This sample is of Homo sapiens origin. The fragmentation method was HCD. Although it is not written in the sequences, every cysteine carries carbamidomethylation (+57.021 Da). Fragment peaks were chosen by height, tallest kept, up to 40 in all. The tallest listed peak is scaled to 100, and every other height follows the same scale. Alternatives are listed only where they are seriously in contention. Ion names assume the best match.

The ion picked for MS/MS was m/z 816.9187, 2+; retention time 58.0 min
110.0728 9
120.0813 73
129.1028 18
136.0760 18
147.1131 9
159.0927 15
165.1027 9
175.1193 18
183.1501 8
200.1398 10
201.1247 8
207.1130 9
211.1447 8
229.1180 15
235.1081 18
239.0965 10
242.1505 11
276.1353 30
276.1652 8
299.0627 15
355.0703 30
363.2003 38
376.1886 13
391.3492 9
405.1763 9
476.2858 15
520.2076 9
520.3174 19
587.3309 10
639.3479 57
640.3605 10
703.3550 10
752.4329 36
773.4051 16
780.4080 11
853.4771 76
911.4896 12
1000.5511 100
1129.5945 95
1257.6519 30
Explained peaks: imm F at 120.0813, imm Y at 136.0760, y1 at 175.1193, a2 at 201.1247, b2 at 229.1180, internal FQ at 276.1353, y2 at 276.1652, y3 at 363.2003, b3 at 376.1886, internal FQE at 405.1763, y4 at 476.2858, internal DFQE at 520.2076, y5 at 639.3479, y6 at 752.4329, y7 at 853.4771, y8 at 1000.5511, y9 at 1129.5945, y10 at 1257.6519
ID: LDFQEFTLYLSTR [0.99]
Modified residues: none | Formula: C76H113N17O23 | Monoisotopic mass: 1631.8195 Da | Precursor mass error: +2.0 ppm | Cleavages seen: 11 of 12 | Source protein: Nuclease EXOG, mitochondrial (EXOG, Q9Y2C4) | Protein positions: 302-314 | Protein's organism: Homo sapiens | Order taken from the database: L1-D2